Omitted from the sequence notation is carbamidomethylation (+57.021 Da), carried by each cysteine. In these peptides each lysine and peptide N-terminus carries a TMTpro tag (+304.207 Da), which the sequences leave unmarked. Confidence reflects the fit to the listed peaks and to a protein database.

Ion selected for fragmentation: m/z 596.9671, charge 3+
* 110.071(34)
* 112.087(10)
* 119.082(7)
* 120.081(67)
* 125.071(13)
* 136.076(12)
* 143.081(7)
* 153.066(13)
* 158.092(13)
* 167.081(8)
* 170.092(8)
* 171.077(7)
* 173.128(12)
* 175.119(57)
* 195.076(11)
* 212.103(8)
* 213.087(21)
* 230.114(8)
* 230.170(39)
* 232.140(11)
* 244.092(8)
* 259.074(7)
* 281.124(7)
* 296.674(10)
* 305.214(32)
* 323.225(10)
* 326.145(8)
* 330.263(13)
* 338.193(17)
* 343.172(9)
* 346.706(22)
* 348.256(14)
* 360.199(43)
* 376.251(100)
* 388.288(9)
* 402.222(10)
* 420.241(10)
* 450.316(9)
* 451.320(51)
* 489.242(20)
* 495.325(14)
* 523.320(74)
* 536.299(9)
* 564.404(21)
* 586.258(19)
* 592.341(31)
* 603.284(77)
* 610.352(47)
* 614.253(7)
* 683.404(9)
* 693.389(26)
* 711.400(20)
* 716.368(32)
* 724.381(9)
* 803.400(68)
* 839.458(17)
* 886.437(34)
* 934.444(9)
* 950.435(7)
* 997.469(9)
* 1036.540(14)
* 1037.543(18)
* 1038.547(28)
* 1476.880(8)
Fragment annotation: y1 +R 175.12 | y3 +GQ 360.20 | y4 +E 489.24 | y5 +N 603.28 | y6 +I 716.37 | y7 +S 803.40 | y8 +M[+15.9949] 950.44 | b1 +A 376.25 | b2 +F 523.32 | b3 +S 610.35 | b4 +T 711.40 | b5 +Q 839.46 | y1-NH3 158.09 | y3-NH3 343.17 | y5-NH3 586.26 | y8-CH4SO 886.44 | b3-H2O 592.34 | b4-H2O 693.39 | a1 348.26 | a2 495.33 | a4 683.40 | int TQ-H2O 212.10 | int TQ 230.11 | int NE 244.09 | imm(R-NH3) 112.09 | imm(F) 120.08 | cleaved tag 305.21
Call: AFSTQM[+15.9949]SINEGQR [near certain, 99%]
Modified residues: oxidation on M6 | Molecular formula: C68[13C]7H122N20[15N]2O26S | Mass error: -0.1 ppm | Share of listed intensity explained: 62% | Bond coverage: 11 of 12 | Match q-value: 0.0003 | Neutral mass: 1787.879 Da | Order not shown by the fragments: G11-Q12

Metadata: Sample from Homo sapiens. Protein cleavage by trypsin. The fragmentation method was HCD, and the measurements were made on Orbitrap Exploris 480.